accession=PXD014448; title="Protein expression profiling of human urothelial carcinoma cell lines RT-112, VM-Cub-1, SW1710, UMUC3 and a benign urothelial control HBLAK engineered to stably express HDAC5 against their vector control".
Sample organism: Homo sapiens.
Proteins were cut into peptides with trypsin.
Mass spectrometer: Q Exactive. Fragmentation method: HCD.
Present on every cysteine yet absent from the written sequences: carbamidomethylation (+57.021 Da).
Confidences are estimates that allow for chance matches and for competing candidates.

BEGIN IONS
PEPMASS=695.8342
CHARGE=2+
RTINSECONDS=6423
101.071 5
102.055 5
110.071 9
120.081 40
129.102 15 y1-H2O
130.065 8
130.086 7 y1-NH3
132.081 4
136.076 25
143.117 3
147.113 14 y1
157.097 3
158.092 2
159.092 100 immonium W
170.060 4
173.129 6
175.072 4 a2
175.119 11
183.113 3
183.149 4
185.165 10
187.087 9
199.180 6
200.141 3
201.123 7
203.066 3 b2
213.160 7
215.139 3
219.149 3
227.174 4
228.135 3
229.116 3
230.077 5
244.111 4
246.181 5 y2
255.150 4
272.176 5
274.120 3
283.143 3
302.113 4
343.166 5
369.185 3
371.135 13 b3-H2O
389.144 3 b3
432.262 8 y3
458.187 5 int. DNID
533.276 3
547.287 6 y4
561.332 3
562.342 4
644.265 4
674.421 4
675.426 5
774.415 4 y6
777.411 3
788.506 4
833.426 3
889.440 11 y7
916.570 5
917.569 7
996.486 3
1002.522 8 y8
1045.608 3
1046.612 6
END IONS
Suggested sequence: DSWLDNIDWVK
Confidence in the match: 99%
Lower-ranked matches: none close
Formula: C64H91N15O20
Monoisotopic mass: 1389.6565 Da
Mass error: -1.9 ppm
Share of listed intensity explained: 42%
Protein's organism: Homo sapiens
Order not shown by the fragments: D1-S2, N6-I7